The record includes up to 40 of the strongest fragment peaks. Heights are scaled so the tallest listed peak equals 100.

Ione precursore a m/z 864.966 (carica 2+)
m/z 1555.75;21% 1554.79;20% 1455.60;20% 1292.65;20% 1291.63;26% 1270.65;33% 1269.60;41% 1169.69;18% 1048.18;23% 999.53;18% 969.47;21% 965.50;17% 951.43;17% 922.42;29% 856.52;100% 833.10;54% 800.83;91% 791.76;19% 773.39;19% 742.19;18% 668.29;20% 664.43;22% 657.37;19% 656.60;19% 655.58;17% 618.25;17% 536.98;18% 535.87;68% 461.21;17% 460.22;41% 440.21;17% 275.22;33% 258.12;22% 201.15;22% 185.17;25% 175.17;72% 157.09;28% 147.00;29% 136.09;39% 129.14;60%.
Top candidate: ISGQGTDRIVIEGVER (90%)
Molecular formula: C72H125N23O26 | Intensity explained: 33% | Stretches of unproven order: I1-S2, Q4-D7, R8-E12, G13-E15
Explained peaks:
y_1-18 157.09
y_1 175.17
b_2 201.15
b_3 258.12
y_4 460.22
y_4+i 461.21
y_9^2 535.87
a_10 999.53
b_12 1269.60
b_12+i 1270.65
b_15 1554.79
b_15+i 1555.75

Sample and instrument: Digestion enzyme: trypsin. The instrument in this experiment was Orbitrap Fusion; ions were fragmented by HCD. MS2 resolution: low (0.5 m/z tolerance).